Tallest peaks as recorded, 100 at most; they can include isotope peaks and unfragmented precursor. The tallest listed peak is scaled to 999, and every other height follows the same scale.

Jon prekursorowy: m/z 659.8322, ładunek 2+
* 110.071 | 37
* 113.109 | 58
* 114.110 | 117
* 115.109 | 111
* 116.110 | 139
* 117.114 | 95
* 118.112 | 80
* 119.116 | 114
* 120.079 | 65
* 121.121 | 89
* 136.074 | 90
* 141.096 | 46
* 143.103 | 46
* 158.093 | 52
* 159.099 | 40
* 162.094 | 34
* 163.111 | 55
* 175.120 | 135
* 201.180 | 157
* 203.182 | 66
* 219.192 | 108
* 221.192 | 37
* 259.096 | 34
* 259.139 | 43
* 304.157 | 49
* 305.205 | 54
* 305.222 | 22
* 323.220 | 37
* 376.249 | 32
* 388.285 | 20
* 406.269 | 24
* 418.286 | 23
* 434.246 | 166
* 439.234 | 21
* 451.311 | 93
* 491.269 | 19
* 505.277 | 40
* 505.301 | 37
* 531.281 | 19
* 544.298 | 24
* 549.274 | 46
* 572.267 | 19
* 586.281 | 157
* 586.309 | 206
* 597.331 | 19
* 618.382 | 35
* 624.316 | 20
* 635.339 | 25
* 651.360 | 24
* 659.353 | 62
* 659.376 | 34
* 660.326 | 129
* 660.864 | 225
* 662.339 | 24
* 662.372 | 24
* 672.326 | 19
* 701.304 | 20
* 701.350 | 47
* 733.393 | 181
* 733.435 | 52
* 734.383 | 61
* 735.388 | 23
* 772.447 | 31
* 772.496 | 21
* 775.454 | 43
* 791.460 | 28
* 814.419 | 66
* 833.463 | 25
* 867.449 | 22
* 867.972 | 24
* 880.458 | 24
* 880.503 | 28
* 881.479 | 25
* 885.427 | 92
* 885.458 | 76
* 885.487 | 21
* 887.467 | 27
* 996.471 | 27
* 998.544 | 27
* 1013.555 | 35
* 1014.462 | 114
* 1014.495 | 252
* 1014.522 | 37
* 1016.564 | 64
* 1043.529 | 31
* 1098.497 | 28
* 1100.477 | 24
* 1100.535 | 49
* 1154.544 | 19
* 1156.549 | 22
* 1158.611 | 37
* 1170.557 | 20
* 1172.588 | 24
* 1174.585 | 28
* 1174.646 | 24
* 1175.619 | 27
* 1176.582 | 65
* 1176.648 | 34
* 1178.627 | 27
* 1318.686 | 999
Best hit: [+304.2054]-EALDFYTR, probability 0.99
Share of listed intensity explained: 48%; Precursor neutral mass: 1317.650 Da; Order not shown by the fragments: none
Explained peaks: 175.120 y(1) +R, 439.234 y(3) +YT, 586.309 y(4) +F, 701.304 y(5) +D, 814.419 y(6) +L, 885.458 y(7) +A, 434.246 b(1) +[+304.2054]-E, 505.301 b(2) +A, 618.382 b(3) +L, 733.393 b(4) +D, 880.458 b(5) +F, 1043.529 b(6) +Y, 158.093 y(1)-17, 259.139 y(2)-17, 867.449 y(7)-18, 406.269 a(1), 651.360 parent-17(2+), 1318.686 parent, 136.074 Imm-Y, 113.109 tag reporter, 114.110 tag reporter, 115.109 tag reporter, 116.110 tag reporter, 117.114 tag reporter, 118.112 tag reporter, 119.116 tag reporter, 121.121 tag reporter, 734.383 b(4) 13C, 735.388 b(4) 13C2

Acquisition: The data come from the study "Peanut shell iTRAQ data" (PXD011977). Sample organism: Arachis hypogaea. Conditions of this sample: run type: fraction series; material: shell; extract: high-pH reversed-phase peptide fraction; itraq channels: mixed treatment conditions. Proteolytic enzyme: trypsin. For these measurements the instrument was TripleTOF 5600.